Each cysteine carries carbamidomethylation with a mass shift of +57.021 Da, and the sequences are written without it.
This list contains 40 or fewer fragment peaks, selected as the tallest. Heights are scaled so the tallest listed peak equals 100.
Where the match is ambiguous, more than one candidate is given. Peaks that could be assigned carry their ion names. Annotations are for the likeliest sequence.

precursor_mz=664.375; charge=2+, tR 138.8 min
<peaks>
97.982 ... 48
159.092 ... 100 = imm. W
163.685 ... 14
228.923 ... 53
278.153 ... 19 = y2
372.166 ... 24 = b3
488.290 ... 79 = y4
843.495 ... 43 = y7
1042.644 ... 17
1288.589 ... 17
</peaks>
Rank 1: ANWLLLEPIMK (high, 90%)
Monoisotopic mass: 1326.7370 Da; Intensity explained: 64%; Bond coverage: 4 of 10; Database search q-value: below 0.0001; From protein: Elongation factor G, mitochondrial (gfm-1, Q9XV52); Residues: 638-648; Species: Caenorhabditis elegans; Measured neutral mass: 1326.735 Da; Order not fixed by the main ion series: A1-W3, L5-E7, P8-I9, M10-K11

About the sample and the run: Sample source (organism): Caenorhabditis elegans. Experimental condition: material: whole animals, neuronal proteins labelled by TurboID; genotype: pan-neuronal pkc-1(A160E) gain of function; pan-neuronal TurboID; time: young adult; extract: streptavidin-enriched proteins, total peptides. Digestion of the proteins employed trypsin. Spectra were acquired by HCD fragmentation; the instrument was Q Exactive HF.